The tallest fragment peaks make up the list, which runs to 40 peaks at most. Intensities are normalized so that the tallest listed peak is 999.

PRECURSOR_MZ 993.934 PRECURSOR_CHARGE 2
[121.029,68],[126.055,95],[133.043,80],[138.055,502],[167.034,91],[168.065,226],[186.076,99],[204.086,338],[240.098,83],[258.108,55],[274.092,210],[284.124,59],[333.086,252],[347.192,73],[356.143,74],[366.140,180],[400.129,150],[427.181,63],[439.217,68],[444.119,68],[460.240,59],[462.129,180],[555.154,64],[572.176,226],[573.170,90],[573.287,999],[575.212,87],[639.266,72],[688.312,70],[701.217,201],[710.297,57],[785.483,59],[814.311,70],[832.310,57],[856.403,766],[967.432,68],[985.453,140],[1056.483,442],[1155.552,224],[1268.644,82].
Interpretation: EQC(cam)GDELVAEPADPEEAK - confident
Molecular formula: C81H127N21O35S
Calculated mass: 1985.8524 Da
Share of listed intensity explained: 64%
Cleavages seen: 9 of 17
Source protein: Coiled-coil domain-containing protein 136 (CCDC136, Q96JN2)
Location: 1056-1073
Neutral mass: 1985.853 Da
Peak assignments:
mz,ion
573.287,y_5
856.403,y_8
1056.483,y_10
333.086,internal-C(cam)GD
572.176,b_5-H2O
1155.552,y_11
701.217,b_6-H2O
462.129,internal-C(cam)GDE
400.129,b_3-H2O
985.453,y_9
240.098,b_2-H2O
1268.644,y_12
133.043,imm. C(cam)
356.143,internal-PEE
347.192,y_3
639.266,internal-PADPEE
688.312,y_6
967.432,y_9-H2O
427.181,internal-PEEA
284.124,internal-PAD
832.310,b_7
258.108,b_2

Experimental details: Species of origin: Homo sapiens. Conditions of this sample: material: ejaculated spermatozoa. Enzyme used for proteolysis: trypsin. MS2 fragmentation method: HCD.